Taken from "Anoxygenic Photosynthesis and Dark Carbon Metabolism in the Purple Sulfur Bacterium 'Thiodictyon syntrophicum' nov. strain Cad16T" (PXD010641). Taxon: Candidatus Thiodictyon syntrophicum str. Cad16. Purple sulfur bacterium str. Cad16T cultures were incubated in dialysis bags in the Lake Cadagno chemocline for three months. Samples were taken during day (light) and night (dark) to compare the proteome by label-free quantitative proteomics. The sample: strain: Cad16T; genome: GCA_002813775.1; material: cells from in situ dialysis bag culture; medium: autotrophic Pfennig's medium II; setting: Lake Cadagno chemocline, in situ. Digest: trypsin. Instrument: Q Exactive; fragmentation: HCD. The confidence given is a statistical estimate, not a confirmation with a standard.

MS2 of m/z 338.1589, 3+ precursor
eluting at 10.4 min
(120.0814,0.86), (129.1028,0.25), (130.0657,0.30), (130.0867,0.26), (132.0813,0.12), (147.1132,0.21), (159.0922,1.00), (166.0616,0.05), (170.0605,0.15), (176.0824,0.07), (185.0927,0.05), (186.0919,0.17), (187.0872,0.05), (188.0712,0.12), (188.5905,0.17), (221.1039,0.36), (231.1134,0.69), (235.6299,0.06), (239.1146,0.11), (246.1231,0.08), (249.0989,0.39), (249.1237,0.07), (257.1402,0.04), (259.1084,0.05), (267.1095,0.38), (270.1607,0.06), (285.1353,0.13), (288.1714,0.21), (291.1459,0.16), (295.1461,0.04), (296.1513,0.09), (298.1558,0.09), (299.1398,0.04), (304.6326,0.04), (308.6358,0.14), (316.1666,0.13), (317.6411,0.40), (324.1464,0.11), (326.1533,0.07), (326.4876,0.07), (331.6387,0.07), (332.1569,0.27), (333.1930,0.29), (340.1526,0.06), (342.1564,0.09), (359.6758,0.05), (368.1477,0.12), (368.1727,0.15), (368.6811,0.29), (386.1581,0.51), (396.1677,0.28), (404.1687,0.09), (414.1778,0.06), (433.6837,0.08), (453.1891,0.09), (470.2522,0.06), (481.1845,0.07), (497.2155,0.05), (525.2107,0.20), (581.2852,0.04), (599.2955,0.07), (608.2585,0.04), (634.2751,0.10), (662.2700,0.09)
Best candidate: EFHEHWK
ID confidence: confident, 99%
Competing matches: n/a
Bonds covered: 6 of 6; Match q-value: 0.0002
Marked peaks:
(120.0814,0.86) <F immonium>, (129.1028,0.25) <y1-18>, (130.0657,0.30) <n/a>, (130.0867,0.26) <y1-17>, (132.0813,0.12) <n/a>, (147.1132,0.21) <y1>, (159.0922,1.00) <W immonium>, (166.0616,0.05) <n/a>, (170.0605,0.15) <n/a>, (176.0824,0.07) <n/a>, (185.0927,0.05) <n/a>, (186.0919,0.17) <n/a>, (187.0872,0.05) <n/a>, (188.0712,0.12) <n/a>, (188.5905,0.17) <n/a>, (221.1039,0.36) <n/a>, (231.1134,0.69) <n/a>, (235.6299,0.06) <y3^2+>, (239.1146,0.11) <internal-HE-28>, (246.1231,0.08) <y5^3+>, (249.0989,0.39) <internal-HE-18>, (249.1237,0.07) <a2>, (257.1402,0.04) <internal-FH-28>, (259.1084,0.05) <b2-18>, (267.1095,0.38) <internal-HE>, (270.1607,0.06) <n/a>, (285.1353,0.13) <internal-FH>, (288.1714,0.21) <n/a>, (291.1459,0.16) <y4-18^2+>, (295.1461,0.04) <y6^3+>, (296.1513,0.09) <internal-HW-28>, (298.1558,0.09) <n/a>, (299.1398,0.04) <n/a>, (304.6326,0.04) <n/a>, (308.6358,0.14) <n/a>, (316.1666,0.13) <y2-17>, (317.6411,0.40) <n/a>, (324.1464,0.11) <internal-HW>, (326.1533,0.07) <n/a>, (326.4876,0.07) <n/a>, (331.6387,0.07) <b5-18^2+>, (332.1569,0.27) <p-18^3+>, (333.1930,0.29) <y2>, (340.1526,0.06) <n/a>, (342.1564,0.09) <n/a>, (359.6758,0.05) <y5-18^2+>, (368.1477,0.12) <n/a>, (368.1727,0.15) <n/a>, (368.6811,0.29) <y5^2+>, (386.1581,0.51) <internal-HEH-18>, (396.1677,0.28) <b3-18>, (404.1687,0.09) <internal-HEH>, (414.1778,0.06) <b3>, (433.6837,0.08) <b6^2+>, (453.1891,0.09) <internal-EHW>, (470.2522,0.06) <y3>, (481.1845,0.07) <n/a>, (497.2155,0.05) <n/a>, (525.2107,0.20) <b4-18>, (581.2852,0.04) <y4-18>, (599.2955,0.07) <y4>, (608.2585,0.04) <n/a>, (634.2751,0.10) <n/a>, (662.2700,0.09) <b5-18>